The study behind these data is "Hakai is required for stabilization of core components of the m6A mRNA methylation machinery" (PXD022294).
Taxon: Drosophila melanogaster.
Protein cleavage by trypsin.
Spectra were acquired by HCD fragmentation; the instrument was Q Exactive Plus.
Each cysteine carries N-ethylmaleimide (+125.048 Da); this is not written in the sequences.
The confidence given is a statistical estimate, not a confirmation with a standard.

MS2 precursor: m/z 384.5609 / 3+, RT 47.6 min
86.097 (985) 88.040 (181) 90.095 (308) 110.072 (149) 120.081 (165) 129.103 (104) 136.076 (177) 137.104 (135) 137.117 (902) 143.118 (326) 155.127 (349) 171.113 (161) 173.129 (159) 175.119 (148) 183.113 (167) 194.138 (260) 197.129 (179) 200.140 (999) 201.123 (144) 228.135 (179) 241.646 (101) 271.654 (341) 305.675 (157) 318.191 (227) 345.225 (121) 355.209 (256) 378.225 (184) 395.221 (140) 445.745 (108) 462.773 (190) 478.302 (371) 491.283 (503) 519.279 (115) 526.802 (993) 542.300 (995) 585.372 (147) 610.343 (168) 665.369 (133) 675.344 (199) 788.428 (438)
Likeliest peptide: VAGK[Label:13C(6)15N(2)]LDEIYK[Label:13C(6)15N(2)]
ID confidence: high
Mods: a heavy SILAC label on K4 and a heavy SILAC label on K10
Formula: C40[13C]12H86N8[15N]4O16
Calculated mass: 1150.6569 Da
Matched intensity: 61%
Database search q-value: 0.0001
Order not shown by the fragments: D6-I8
Explained peaks:
86.10 → Imm-L/I
88.04 → Imm-D
136.08 → Imm-Y
137.12 → y1-H2O
143.12 → a2
155.13 → y1
171.11 → b2
194.14 → internal GK[Label:13C(6)15N(2)]
200.14 → a3
228.14 → b3
271.65 → y4-H2O(2+)
318.19 → y2
462.77 → y7(2+)
491.28 → y8(2+)
526.80 → y9(2+)
675.34 → y5
788.43 → y6